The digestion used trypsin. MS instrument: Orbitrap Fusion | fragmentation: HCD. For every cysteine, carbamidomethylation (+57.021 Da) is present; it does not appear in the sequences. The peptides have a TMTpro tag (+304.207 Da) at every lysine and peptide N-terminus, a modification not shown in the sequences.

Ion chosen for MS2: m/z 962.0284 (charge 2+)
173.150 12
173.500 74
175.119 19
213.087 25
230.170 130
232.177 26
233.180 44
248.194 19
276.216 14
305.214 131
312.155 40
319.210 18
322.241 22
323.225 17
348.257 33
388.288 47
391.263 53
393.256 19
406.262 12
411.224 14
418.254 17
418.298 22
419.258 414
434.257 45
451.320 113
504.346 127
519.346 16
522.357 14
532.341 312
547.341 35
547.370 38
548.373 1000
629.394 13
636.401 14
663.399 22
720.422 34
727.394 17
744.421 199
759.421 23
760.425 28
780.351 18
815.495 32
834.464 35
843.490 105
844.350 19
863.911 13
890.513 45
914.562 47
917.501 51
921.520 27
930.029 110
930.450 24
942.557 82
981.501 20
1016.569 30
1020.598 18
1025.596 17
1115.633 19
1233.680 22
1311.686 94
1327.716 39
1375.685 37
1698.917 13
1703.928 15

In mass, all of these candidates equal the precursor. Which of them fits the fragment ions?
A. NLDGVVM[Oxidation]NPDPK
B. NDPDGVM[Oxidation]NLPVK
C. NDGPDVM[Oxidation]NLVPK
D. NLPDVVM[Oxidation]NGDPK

D: NLPDVVM[Oxidation]NGDPK.

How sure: 99%
Peaks accounted for:
| m/z | ion |
|---|---|
| 213.087 | internal-PD |
| 305.214 | cleaved tag |
| 312.155 | internal-PDV |
| 391.263 | a1 |
| 411.224 | internal-PDVV |
| 419.258 | b1 |
| 451.320 | y1 |
| 504.346 | a2 |
| 532.341 | b2 |
| 548.373 | y2 |
| 629.394 | b3 |
| 663.399 | y3 |
| 720.422 | y4 |
| 727.394 | b4-NH3 |
| 744.421 | b4 |
| 815.495 | a5 |
| 834.464 | y5 |
| 843.490 | b5 |
| 914.562 | a6 |
| 917.501 | y6-CH4SO |
| 930.029 | parent-CH4SO++ |
| 942.557 | b6 |
| 981.501 | y6 |
| 1016.569 | y7-CH4SO |
| 1025.596 | b7-CH4SO |
| 1115.633 | y8-CH4SO |
| 1311.686 | b10-CH4SO |
| 1327.716 | y10-CH4SO |
| 1375.685 | b10 |